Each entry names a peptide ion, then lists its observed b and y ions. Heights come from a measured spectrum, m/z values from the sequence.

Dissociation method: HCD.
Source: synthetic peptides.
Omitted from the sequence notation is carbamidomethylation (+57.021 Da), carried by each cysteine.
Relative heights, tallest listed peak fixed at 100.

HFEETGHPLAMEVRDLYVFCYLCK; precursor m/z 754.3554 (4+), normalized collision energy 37
147.113 ... 34 y1 | 285.135 ... 53 b2
307.143 ... 100 y2 | 414.177 ... 8 b3
419.678 ... 29 b7++ | 420.228 ... 16 y3
468.204 ... 9 b8++ | 524.746 ... 8 b9++
543.220 ... 10 b4 | 560.265 ... 11 b10++
583.291 ... 11 y4 | 621.633 ... 5 b16+++
644.267 ... 5 b5 | 675.988 ... 12 b17+++
701.289 ... 52 b6 | 709.011 ... 9 b18+++
743.321 ... 16 y5 | 838.348 ... 29 b7
890.390 ... 12 y6 | 931.946 ... 6 b16++
948.446 ... 5 y14++ | 983.965 ... 14 y15++
989.458 ... 9 y7 | 1013.478 ... 15 b17++
1040.507 ... 11 y16++ | 1063.012 ... 11 b18++
1089.033 ... 9 y17++

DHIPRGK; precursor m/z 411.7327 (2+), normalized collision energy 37
147.113 ... 4 y1 | 253.093 ... 100 b2
354.219 ... 3 y6++ | 360.235 ... 2 y3
366.177 ... 4 b3 | 457.288 ... 77 y4
570.372 ... 41 y5

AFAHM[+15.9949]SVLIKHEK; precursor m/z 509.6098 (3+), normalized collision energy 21
147.113 ... 7 y1 | 219.113 ... 22 b2
276.155 ... 7 y2 | 290.150 ... 6 b3
327.700 ... 6 y5++ | 380.676 ... 4 b7++
384.242 ... 13 y6++ | 413.214 ... 10 y3
541.309 ... 9 y4 | 550.810 ... 7 y9++
619.340 ... 29 y10++ | 654.393 ... 14 y5
654.858 ... 100 y11++ | 690.858 ... 20 b12++
760.345 ... 9 b7 | 767.477 ... 15 y6
873.429 ... 7 b8

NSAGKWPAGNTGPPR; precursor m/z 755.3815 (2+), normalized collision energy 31
175.119 ... 6 y1 | 202.082 ... 8 b2
273.119 ... 13 b3 | 330.141 ... 9 b4
369.224 ... 2 y3 | 433.728 ... 2 y9++
458.236 ... 8 b5 | 526.767 ... 3 y10++
527.294 ... 2 y5 | 590.815 ... 4 y11++
619.325 ... 6 y12++ | 644.315 ... 27 b6
654.844 ... 3 y13++ | 698.358 ... 10 y7
698.360 ... 10 y14++ | 741.368 ... 2 b7
769.395 ... 4 y8 | 866.448 ... 100 y9
1052.527 ... 40 y10 | 1237.644 ... 6 y12

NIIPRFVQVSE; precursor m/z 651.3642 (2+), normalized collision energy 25
148.060 ... 9 y1 | 228.134 ... 62 b2
235.092 ... 42 y2 | 334.161 ... 7 y3
341.218 ... 28 b3 | 371.224 ... 1 b6++
420.758 ... 1 b7++ | 462.219 ... 4 y4
481.259 ... 3 y8++ | 484.787 ... 15 b8++
534.322 ... 10 b9++ | 537.801 ... 7 y9++
561.288 ... 1 y5 | 577.838 ... 6 b10++
594.372 ... 1 b5 | 741.441 ... 6 b6
840.509 ... 17 b7 | 961.510 ... 100 y8
968.568 ... 34 b8 | 1067.636 ... 42 b9
1074.594 ... 38 y9 | 1154.668 ... 5 b10

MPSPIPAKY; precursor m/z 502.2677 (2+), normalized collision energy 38
182.081 ... 7 y1 | 229.101 ... 10 b2
239.637 ... 1 y4++ | 310.176 ... 30 y2
316.133 ... 18 b3 | 344.705 ... 6 y6++
381.213 ... 7 y3 | 388.221 ... 1 y7++
413.185 ... 3 b4 | 436.747 ... 3 y8++
478.266 ... 100 y4 | 526.269 ... 6 b5
591.350 ... 5 y5 | 623.322 ... 1 b6
688.403 ... 14 y6 | 694.359 ... 2 b7
775.435 ... 10 y7 | 872.488 ... 6 y8

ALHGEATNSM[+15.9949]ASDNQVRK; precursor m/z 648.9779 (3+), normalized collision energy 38
147.113 ... 8 y1 | 303.214 ... 24 y2
322.187 ... 39 b3 | 322.696 ... 12 y5++
379.209 ... 5 b4 | 402.282 ... 14 y3
423.725 ... 10 y7++ | 441.209 ... 11 b9++
459.244 ... 10 y8++ | 508.251 ... 23 b5
530.341 ... 12 y4 | 532.761 ... 3 y9++
576.277 ... 3 y10++ | 579.289 ... 25 b6
633.299 ... 12 y11++ | 644.384 ... 61 y5
680.336 ... 16 b7 | 719.341 ... 5 y13++
759.411 ... 45 y6 | 794.379 ... 26 b8
812.373 ... 4 y15++ | 846.443 ... 95 y7
881.411 ... 19 b9 | 917.480 ... 100 y8
1064.515 ... 9 y9

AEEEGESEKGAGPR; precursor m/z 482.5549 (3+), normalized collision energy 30
175.119 ... 2 y1 | 201.087 ... 47 b2
272.172 ... 2 y2 | 293.177 ... 3 y6++
329.193 ... 8 y3 | 330.130 ... 4 b3
400.230 ... 6 y4 | 401.214 ... 22 y8++
457.252 ... 27 y5 | 465.736 ... 6 y9++
494.246 ... 68 y10++ | 558.768 ... 43 y11++
585.347 ... 11 y6 | 623.289 ... 100 y12++
687.810 ... 22 y13++ | 714.389 ... 5 y7
801.421 ... 13 y8 | 987.485 ... 9 y10

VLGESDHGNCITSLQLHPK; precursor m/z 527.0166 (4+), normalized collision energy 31
147.113 ... 45 y1 | 191.116 ... 7 y3++
213.160 ... 47 b2 | 244.166 ... 75 y2
270.181 ... 6 b3 | 368.229 ... 6 y6++
381.224 ... 21 y3 | 411.745 ... 15 y7++
462.269 ... 20 y8++ | 494.309 ... 21 y4
535.222 ... 14 b10++ | 622.367 ... 45 y5
631.635 ... 47 y17+++ | 642.288 ... 14 b12++
669.330 ... 31 y18+++ | 684.359 ... 8 y12++
735.451 ... 33 y6 | 752.888 ... 12 y13++
822.483 ... 70 y7 | 853.918 ... 11 y15++
923.531 ... 100 y8

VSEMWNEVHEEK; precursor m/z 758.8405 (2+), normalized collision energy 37
147.113 ... 18 y1 | 187.108 ... 30 b2
276.155 ... 16 y2 | 316.150 ... 36 b3
405.198 ... 19 y3 | 542.257 ... 100 y4
601.269 ... 5 y9++ | 641.325 ... 39 y5
770.368 ... 24 y6 | 876.356 ... 3 b7
884.411 ... 58 y7 | 1070.490 ... 59 y8
1201.531 ... 26 y9 | 1417.605 ... 9 y11

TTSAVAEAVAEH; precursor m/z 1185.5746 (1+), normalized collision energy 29
156.077 ... 45 y1 | 285.119 ... 23 y2
356.156 ... 100 y3 | 361.172 ... 18 b4
455.225 ... 64 y4 | 460.240 ... 36 b5
526.262 ... 81 y5 | 531.277 ... 33 b6
655.305 ... 32 y6 | 660.320 ... 44 b7
726.342 ... 46 y7 | 731.357 ... 78 b8
830.425 ... 55 b9 | 901.463 ... 36 b10
1030.505 ... 31 b11

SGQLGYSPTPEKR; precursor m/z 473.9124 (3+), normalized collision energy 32
145.061 ... 46 b2 | 152.111 ... 1 y2++
175.119 ... 20 y1 | 265.158 ... 21 y4++
273.119 ... 62 b3 | 303.214 ... 38 y2
315.682 ... 6 y5++ | 364.208 ... 50 y6++
386.203 ... 7 b4 | 407.725 ... 76 y7++
432.257 ... 5 y3 | 443.225 ... 2 b5
489.256 ... 10 y8++ | 517.767 ... 53 y9++
529.309 ... 100 y4 | 574.309 ... 28 y10++
606.288 ... 1 b6 | 623.309 ... 1 b12++
630.357 ... 19 y5 | 638.338 ... 1 y11++
666.849 ... 2 y12++ | 693.320 ... 2 b7
727.410 ... 94 y6 | 814.442 ... 36 y7
977.505 ... 4 y8 | 1034.526 ... 11 y9
1147.611 ... 1 y10

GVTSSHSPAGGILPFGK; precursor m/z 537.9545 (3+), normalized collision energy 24
147.113 ... 4 y1 | 157.097 ... 22 b2
204.134 ... 3 y2 | 224.631 ... 2 y4++
258.145 ... 6 b3 | 281.173 ... 5 y5++
337.715 ... 2 y6++ | 351.203 ... 2 y3
366.226 ... 1 y7++ | 377.180 ... 2 b8++
394.737 ... 3 y8++ | 412.698 ... 6 b9++
432.209 ... 2 b5 | 441.209 ... 3 b10++
448.255 ... 34 y4 | 469.720 ... 6 b11++
478.782 ... 5 y10++ | 526.262 ... 14 b12++
561.340 ... 27 y5 | 582.804 ... 5 b13++
590.827 ... 3 y12++ | 631.330 ... 4 b14++
634.343 ... 8 y13++ | 677.859 ... 18 y14++
728.383 ... 100 y15++ | 733.375 ... 2 b16++
788.466 ... 10 y8 | 824.390 ... 6 b9
859.504 ... 2 y9 | 881.411 ... 2 b10
938.433 ... 8 b11 | 956.556 ... 3 y10
1043.588 ... 2 y11 | 1051.517 ... 4 b12